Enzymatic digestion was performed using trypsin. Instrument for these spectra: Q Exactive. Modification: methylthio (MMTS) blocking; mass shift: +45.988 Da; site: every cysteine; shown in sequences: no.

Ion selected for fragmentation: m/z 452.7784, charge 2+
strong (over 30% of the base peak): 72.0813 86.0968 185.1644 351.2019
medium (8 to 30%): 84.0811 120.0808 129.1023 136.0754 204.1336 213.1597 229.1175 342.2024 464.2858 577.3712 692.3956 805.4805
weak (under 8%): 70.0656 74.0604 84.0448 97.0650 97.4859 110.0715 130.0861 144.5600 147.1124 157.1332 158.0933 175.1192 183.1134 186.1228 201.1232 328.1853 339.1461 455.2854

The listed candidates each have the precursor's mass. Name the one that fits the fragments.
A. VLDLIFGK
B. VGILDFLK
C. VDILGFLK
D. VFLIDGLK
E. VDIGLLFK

Pick A, VLDLIFGK. Matched b and y ion counts: 9 for A, 2 for B, 5 for C, 2 for D and 4 for E.

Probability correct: 99%
Annotated peaks:
147.11  y1+
204.13  y2+
351.20  y3+
464.29  y4+
577.37  y5+
692.40  y6+
805.48  y7+
213.16  b2+
328.19  b3+
129.10  y1-H2O+
130.09  y1-NH3+
186.12  y2-H2O+
185.16  a2+
201.12  int LD-CO
229.12  int LD
342.20  int LDL
455.29  int LDLI
72.08  imm. V
84.08  imm. K-NH3
86.10  imm. L/I
120.08  imm. F